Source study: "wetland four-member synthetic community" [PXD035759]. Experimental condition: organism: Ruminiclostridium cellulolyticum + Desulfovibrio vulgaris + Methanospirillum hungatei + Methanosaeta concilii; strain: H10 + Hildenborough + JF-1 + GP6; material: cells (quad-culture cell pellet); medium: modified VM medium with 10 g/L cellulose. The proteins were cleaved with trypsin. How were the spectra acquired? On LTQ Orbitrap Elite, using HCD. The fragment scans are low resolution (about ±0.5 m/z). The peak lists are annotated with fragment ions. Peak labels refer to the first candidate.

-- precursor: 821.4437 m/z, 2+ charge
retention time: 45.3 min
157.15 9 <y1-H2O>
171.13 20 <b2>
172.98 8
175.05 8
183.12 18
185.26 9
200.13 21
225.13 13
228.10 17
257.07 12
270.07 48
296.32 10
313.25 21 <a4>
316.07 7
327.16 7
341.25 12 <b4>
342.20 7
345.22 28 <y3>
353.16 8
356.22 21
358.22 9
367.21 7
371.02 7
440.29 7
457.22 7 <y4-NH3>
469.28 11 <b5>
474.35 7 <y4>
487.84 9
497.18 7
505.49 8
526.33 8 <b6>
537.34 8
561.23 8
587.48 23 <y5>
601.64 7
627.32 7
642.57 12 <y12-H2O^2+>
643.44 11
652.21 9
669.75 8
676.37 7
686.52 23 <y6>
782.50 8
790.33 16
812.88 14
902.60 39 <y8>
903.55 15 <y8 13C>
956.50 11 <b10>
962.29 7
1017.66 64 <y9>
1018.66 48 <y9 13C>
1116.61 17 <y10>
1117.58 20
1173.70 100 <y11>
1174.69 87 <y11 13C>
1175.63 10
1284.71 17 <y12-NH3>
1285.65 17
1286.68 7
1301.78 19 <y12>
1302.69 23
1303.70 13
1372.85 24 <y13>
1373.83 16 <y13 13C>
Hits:
1. IGVAQGVDSEVLEGLR [99%]
Formula: C70H120N20O25 | Calculated mass: 1640.8733 Da | Error: -0.3 ppm | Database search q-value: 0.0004 | Species: Ruminiclostridium cellulolyticum